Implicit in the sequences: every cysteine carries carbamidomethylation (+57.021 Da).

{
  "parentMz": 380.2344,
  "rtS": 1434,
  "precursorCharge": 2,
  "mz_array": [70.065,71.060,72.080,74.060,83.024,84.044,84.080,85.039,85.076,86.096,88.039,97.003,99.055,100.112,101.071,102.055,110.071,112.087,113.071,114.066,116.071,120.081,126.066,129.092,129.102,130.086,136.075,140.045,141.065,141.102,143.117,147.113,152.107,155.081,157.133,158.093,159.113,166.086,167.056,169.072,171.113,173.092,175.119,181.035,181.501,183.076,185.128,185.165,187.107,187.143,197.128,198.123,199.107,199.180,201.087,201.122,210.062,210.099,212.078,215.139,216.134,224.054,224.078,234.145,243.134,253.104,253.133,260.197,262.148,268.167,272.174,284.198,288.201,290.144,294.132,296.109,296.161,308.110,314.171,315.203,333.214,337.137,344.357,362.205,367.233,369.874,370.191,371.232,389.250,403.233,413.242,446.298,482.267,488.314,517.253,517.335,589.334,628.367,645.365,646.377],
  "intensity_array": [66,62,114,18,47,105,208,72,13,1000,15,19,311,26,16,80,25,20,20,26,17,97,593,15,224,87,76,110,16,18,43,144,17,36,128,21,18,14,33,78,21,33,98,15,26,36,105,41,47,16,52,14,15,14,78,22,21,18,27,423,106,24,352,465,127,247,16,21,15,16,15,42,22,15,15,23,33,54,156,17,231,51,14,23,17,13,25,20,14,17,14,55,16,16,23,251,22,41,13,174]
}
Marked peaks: 72.08 is immonium V, 84.04 is immonium E-H2O, 84.08 is immonium K-NH3, 86.10 is immonium L/I, 102.06 is immonium E, 129.10 is y1-H2O, 130.09 is y1-NH3, 147.11 is y1, 157.13 is internal-AL-CO, 159.11 is internal-VS-CO, 173.09 is internal-EA-CO, 183.08 is internal-EA-H2O, 185.13 is internal-AL, 187.11 is internal-VS, 201.09 is internal-EA, 215.14 is a2, 216.13 is y2-H2O, 234.15 is y2, 243.13 is b2, 284.20 is internal-ALV, 296.16 is b3-H2O, 314.17 is b3, 315.20 is y3-H2O, 333.21 is y3, 371.23 is p-H2O^2, 413.24 is internal-EALV, 446.30 is y4, 517.34 is y5, 628.37 is y6-H2O, 646.38 is y6
Top candidate: LEALVSK (99%)
Formula: C34H62N8O11
Theoretical neutral mass: 758.4538 Da
Mass error: +0.6 ppm
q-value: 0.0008
Precursor neutral mass: 758.454 Da
Order not fixed by the main ion series: none

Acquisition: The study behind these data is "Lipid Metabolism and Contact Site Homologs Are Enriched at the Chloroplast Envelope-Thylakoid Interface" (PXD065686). Taxon: Lathyrus oleraceus. Sample conditions: material: chloroplast membrane fraction; extract: sucrose gradient membrane fraction, in-gel tryptic digest. enzyme=trypsin. The instrument was Orbitrap Eclipse.